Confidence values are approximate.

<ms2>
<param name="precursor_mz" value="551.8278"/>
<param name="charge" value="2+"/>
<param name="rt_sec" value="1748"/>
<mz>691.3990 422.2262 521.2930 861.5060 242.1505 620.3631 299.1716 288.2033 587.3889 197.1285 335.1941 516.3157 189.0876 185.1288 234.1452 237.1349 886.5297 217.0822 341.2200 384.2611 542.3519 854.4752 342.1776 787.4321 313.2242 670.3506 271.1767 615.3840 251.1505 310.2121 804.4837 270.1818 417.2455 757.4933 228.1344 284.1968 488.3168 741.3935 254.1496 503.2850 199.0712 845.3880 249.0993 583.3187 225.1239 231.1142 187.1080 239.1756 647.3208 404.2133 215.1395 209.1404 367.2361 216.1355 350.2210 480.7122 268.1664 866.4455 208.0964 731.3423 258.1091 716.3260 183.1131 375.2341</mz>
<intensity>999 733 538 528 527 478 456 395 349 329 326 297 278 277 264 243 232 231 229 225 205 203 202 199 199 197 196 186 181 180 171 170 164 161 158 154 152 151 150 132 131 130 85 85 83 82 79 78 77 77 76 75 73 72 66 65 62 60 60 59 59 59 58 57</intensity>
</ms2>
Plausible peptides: {"AGLGIAVVSTSK": "99%"}
Modifications: none; Elemental formula: C48H87N13O16; Theoretical neutral mass: 1101.6394 Da; Matched intensity: 52%; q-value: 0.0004; Termini: one end was not made by the enzyme; Order taken from the database: A1-L3, S11-K12
Peak annotations:
185.13: int IA
187.11: int VS
189.09: int ST
216.14: y2-H2O
228.13: int GLG
234.15: y2
242.15: b3
270.18: int AVV
271.18: a4
284.20: int LGI
299.17: b4
335.19: y3
341.22: int GLGI
404.21: y4-H2O
422.23: y4
503.29: y5-H2O
521.29: y5
620.36: y6
691.40: y7
804.48: y8
861.51: y9

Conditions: Proteomics of empty E. coli prey bdelloplasts left after predation by a Bdellovibrio bacteriovorus mutant lacking the MIDAS adhesin gene bd0875. The aim was to show that predator proteins secreted during failed invasion remain in the dead prey. A single enriched sample was analysed. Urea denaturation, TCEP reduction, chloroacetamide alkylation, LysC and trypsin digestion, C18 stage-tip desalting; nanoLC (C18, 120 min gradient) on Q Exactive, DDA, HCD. Experimental condition: organism: Escherichia coli prey with Bdellovibrio bacteriovorus predator; strain: B. bacteriovorus HD100 Δbd0875 on E. coli S17-1; material: empty bdelloplasts enriched by Percoll gradient; genotype: predator deletion of bd0875 (MIDAS adhesin). Peptides were generated by digestion with trypsin. Fragmentation was carried out by HCD, with Q Exactive as the instrument.